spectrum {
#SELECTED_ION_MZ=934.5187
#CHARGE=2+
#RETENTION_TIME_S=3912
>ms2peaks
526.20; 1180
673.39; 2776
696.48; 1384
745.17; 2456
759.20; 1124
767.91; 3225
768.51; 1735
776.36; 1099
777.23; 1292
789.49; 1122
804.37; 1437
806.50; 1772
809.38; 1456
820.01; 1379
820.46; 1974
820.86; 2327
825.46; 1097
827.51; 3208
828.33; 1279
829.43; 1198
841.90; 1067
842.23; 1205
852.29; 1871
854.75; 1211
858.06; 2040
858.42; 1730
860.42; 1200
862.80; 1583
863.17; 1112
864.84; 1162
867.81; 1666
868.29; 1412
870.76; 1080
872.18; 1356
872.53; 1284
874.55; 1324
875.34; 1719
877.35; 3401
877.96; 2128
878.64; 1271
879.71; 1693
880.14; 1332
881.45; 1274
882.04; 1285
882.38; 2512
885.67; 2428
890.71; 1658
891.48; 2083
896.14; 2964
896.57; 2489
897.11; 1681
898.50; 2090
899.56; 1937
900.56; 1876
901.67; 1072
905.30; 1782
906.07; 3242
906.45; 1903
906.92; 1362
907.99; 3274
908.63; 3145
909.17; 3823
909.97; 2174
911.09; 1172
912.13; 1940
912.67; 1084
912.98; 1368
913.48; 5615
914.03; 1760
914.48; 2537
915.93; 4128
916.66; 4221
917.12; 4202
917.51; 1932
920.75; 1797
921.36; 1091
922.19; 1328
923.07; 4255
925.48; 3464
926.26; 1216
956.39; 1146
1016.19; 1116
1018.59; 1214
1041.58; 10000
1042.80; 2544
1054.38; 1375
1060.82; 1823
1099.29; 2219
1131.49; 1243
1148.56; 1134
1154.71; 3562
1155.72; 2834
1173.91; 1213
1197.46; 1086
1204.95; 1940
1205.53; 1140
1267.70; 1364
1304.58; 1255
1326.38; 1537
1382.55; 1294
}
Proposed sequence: EGFPLGIIPSLAPASDKR [0.90]
Modifications: none
Cleavages seen: 5 of 17
Precursor neutral mass: 1867.023 Da
Interpreted peaks: b(5)-H2O 526.20, y(6) 673.39, b(7)-H2O 696.48, y(15)²⁺ 767.91, b(8) 827.51, b(8) 13C 828.33, b(9)-H2O 906.45, precursor-H2O²⁺ 925.48, y(10) 1041.58, y(11) 1154.71, y(11) 13C 1155.72, y(12) 1267.70

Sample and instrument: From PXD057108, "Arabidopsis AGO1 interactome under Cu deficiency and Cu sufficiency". Source species: Arabidopsis thaliana. Seedlings grown 12 days on Cu-sufficient or Cu-deficient plates; TST-AGO1 complexes purified on Strep-Tactin XT; short SDS-PAGE, in-gel trypsin digestion, C18 desalting; nanoLC C18 60 min gradient, Orbitrap Fusion positive DDA Top50 with CID ion-trap MS/MS. Experimental condition: strain: Col-0; material: seedlings; time: 12 days growth; extract: Strep-Tactin affinity purification of TST-AGO1 complexes. The enzyme used for digestion was trypsin. MS/MS on Orbitrap Fusion, fragmentation by CID. Expect fragment mass errors of up to 0.5 m/z.